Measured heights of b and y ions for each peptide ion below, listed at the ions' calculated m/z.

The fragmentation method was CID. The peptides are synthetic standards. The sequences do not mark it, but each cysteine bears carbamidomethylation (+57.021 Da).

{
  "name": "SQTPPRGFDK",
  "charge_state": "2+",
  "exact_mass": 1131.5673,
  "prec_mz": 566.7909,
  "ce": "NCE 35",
  "moz": [216.10,262.14,311.67,317.15,334.18,360.20,408.72,409.21,414.20,436.22,459.25,466.23,493.74,511.25,523.27,622.33,667.35,719.38,724.37,816.44,871.44,917.48,986.47],
  "intensity": [276,32,6,181,1,9,159,159,12,44,449,42,39,14,34,19,37,82,10,999,63,434,214],
  "assignment": ["b2","y2","y5++","b3","b6++","y6++","y7++","y3","b4","b8++","y8++","y4","b9++","b5","y9++","y5","b6","y6","b7","y7","b8","y8","b9"]
}

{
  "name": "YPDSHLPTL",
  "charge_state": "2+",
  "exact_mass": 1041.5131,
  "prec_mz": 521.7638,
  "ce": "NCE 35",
  "moz": [233.15,261.12,290.68,330.20,334.19,357.17,376.15,391.71,405.69,440.23,443.29,456.22,463.18,580.35,600.24,667.38,713.33,782.40,810.38,879.46,911.43],
  "intensity": [189,80,1,706,1,21,46,47,80,635,149,725,10,18,126,49,999,227,88,141,112],
  "assignment": ["y2","b2","y5++","y3","y6++","b6++","b3","y7++","b7++","y8++","y4","b8++","b4","y5","b5","y6","b6","y7","b7","y8","b8"]
}

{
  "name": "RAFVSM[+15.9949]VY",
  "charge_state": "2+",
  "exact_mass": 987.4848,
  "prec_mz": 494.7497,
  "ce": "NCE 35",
  "moz": [182.08,228.15,281.15,281.16,354.68,375.21,404.21,428.18,474.28,515.22,561.31,614.29,708.35,761.35,807.42,832.39],
  "intensity": [404,8,250,250,78,20,614,26,161,108,35,17,493,10,999,1],
  "assignment": ["y1","b2","y2","b5++","b6++","b3","b7++","y3","b4","y4","b5","y5","b6","y6","b7","y7"]
}

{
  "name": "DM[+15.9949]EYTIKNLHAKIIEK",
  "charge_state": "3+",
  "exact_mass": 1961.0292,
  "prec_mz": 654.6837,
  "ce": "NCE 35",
  "moz": [195.12,263.07,276.16,351.23,389.24,392.11,419.76,449.20,476.30,502.32,506.23,533.32,555.18,562.77,597.37,630.42,631.30,653.91,656.22,666.82,701.46,704.44,730.86,769.31,785.97,787.41,838.51,843.95,850.49,897.40,908.47,951.60,1011.45,1065.64,1124.53,1193.74,1261.59,1306.82,1332.63,1407.87,1573.80],
  "intensity": [3,125,32,13,33,106,81,14,41,67,24,149,101,50,381,106,166,1,1,29,226,240,64,44,827,209,157,111,999,22,464,31,28,57,32,9,15,2,4,2,1],
  "assignment": ["y3++","b2","y2","y6++","y3","b3","y7++","b7++","y8++","y4","b8++","y9++","b4","b9++","y10++","y5","b10++","y11++","b5","b11++","y6","y12++","b12++","b6","y13++","b13++","y7","b14++","y14++","b7","b15++","y8","b8","y9","b9","y10","b10","y11","b11","y12","b13"]
}

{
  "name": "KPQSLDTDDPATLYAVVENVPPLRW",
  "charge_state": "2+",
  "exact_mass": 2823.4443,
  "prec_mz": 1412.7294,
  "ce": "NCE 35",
  "moz": [441.25,474.28,554.33,571.34,635.30,668.39,669.36,691.84,767.46,770.40,773.38,778.44,828.96,858.43,864.48,881.50,885.43,970.52,972.48,1000.46,1010.54,1029.50,1078.55,1097.51,1109.61,1127.57,1136.07,1168.55,1192.61,1208.68,1232.63,1236.13,1269.60,1279.72,1300.16,1310.68,1348.68,1382.68,1442.78,1545.74,1555.86,1616.78,1656.91,1715.85,1727.95,1814.92,1825.00,1940.03,1943.96],
  "intensity": [4,1,28,22,1,336,222,1,36,18,1,3,4,3,11,102,186,3,6,765,119,4,2,10,184,1,4,42,5,96,3,8,27,131,67,112,47,59,141,46,69,36,51,57,10,40,999,195,28],
  "assignment": ["b4","y3","b5","y4","b12++","y5","b6","b13++","y6","b7","b14++","y13++","y14++","b16++","y15++","y7","b8","y17++","b18++","b9","y8","b19++","y19++","b10","y9","b21++","y20++","b11","y21++","y10","b23++","y22++","b12","y11","y23++","b24++","y24++","b13","y12","b14","y13","b15","y14","b16","y15","b17","y16","y17","b18"]
}

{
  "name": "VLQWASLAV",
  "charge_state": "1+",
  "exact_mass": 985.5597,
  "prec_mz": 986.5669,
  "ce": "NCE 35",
  "moz": [341.22,389.24,460.28,527.30,598.33,646.36,685.37,774.41,798.45,869.49,887.50],
  "intensity": [10,1,3,15,76,29,63,28,571,999,8],
  "assignment": ["b3","y4","y5","b4","b5","y6","b6","y7","b7","b8","y8"]
}

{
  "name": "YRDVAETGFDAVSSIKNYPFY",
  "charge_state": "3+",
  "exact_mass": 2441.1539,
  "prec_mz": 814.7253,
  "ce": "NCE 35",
  "moz": [303.16,320.17,329.15,416.21,418.20,426.20,435.20,446.71,516.26,520.25,534.27,559.78,577.76,589.27,605.30,609.31,613.28,644.83,662.81,702.35,703.31,706.33,734.35,749.84,775.88,804.39,806.39,831.40,835.39,892.42,944.49,1004.49,1008.99,1031.52,1039.48,1057.51,1062.00,1118.55,1154.51,1217.62,1225.55,1288.66,1324.62,1403.68,1411.65,1498.68,1611.76],
  "intensity": [3,13,61,3,7,999,10,5,14,22,23,21,30,133,46,23,92,13,407,21,61,482,61,175,17,7,3,416,22,23,182,10,21,152,19,33,11,322,24,38,52,6,46,4,6,2,13],
  "assignment": ["b5++","b2","y2","y6++","b7++","y3","b3","b8++","y8++","b9++","b4","y9++","b10++","y4","b5","y10++","b11++","y11++","b12++","y12++","y5","b13++","b6","b14++","y13++","y14++","b15++","y6","b7","b8","y7","y18++","b18++","y8","b9","b19++","y19++","y9","b10","y10","b11","y11","b12","y12","b13","b14","b15"]
}

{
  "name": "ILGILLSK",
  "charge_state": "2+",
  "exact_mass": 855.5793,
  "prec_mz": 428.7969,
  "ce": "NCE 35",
  "moz": [147.11,227.18,234.14,284.20,315.71,347.23,372.25,397.28,460.31,510.36,573.40,623.45,630.42,710.48,743.50],
  "intensity": [2,306,9,9,1,12,10,27,42,14,11,9,999,3,70],
  "assignment": ["y1","b2","y2","b3","y6++","y3","y7++","b4","y4","b5","y5","b6","y6","b7","y7"]
}

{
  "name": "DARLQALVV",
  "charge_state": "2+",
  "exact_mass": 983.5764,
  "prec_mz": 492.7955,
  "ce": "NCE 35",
  "moz": [187.07,217.15,328.18,330.24,343.17,384.72,401.28,434.26,456.26,529.33,584.32,642.42,655.35,768.44,798.52,867.50,869.56],
  "intensity": [1,76,3,10,7,110,18,999,6,3,33,4,25,209,2,79,1],
  "assignment": ["b2","y2","b6++","y3","b3","b7++","y4","b8++","b4","y5","b5","y6","b6","b7","y7","b8","y8"]
}

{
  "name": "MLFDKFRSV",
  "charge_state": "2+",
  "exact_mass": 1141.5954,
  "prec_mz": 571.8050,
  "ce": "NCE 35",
  "moz": [205.12,245.13,254.65,318.70,361.22,376.21,392.20,449.74,469.75,506.28,507.23,508.29,513.27,635.32,636.38,751.41,782.39,898.48,938.49,1011.56,1025.52],
  "intensity": [16,194,5,44,107,59,71,999,236,354,151,473,205,31,376,299,58,548,15,32,17],
  "assignment": ["y2","b2","y4++","y5++","y3","y6++","b3","y7++","b7++","y8++","b4","y4","b8++","b5","y5","y6","b6","y7","b7","y8","b8"]
}